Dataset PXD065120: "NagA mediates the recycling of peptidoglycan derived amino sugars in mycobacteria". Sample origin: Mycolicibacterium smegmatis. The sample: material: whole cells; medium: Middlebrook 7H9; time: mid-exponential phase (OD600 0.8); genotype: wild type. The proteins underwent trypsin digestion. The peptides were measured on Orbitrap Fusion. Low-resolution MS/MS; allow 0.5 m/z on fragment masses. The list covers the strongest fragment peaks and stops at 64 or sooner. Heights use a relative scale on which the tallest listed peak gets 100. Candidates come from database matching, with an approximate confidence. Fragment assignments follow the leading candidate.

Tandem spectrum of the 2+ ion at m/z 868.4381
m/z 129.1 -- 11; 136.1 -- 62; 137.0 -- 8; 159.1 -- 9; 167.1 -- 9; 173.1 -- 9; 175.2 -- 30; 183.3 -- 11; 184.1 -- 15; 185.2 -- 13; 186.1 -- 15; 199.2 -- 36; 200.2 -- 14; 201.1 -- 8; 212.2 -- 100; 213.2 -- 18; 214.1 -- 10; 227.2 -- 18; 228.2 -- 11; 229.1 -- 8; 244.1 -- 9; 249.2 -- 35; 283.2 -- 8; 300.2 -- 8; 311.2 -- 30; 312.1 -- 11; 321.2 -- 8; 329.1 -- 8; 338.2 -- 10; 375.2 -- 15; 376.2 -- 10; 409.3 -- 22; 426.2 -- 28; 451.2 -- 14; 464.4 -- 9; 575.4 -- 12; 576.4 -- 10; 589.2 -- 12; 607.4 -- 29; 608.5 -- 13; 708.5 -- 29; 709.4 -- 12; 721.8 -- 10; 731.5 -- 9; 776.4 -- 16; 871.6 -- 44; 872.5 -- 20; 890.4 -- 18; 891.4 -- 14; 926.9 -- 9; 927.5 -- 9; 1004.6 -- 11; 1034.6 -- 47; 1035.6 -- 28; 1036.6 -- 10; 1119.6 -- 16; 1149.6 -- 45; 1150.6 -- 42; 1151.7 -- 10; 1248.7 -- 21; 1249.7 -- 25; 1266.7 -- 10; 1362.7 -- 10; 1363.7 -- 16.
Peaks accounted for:
y1 +R: 175.2
y2 +Y: 338.2
y3 +I: 451.2
y5 +GV: 607.4
y6 +T: 708.5
y7 +Y: 871.6
y8 +Y: 1034.6
y9 +D: 1149.6
y9^2: 575.4
y10 +V: 1248.7
y11 +N: 1362.7
y2-NH3: 321.2
a2: 249.2
Y immonium: 136.1
y5 13C: 608.5
y6 13C: 709.4
y7 13C: 872.5
y8 13C: 1035.6
Proposed peptide: LYPNVDYYTGVIYR
Estimated confidence: near certain, 99%
Molecular formula: C83H118N18O23
Bonds covered: 10 of 13
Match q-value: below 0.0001
Source protein: Citrate synthase (gltA, A0R417)
Taxon: Mycolicibacterium smegmatis
Precursor neutral mass: 1734.862 Da
Residues whose order the peaks leave open: L1-P3, G10-V11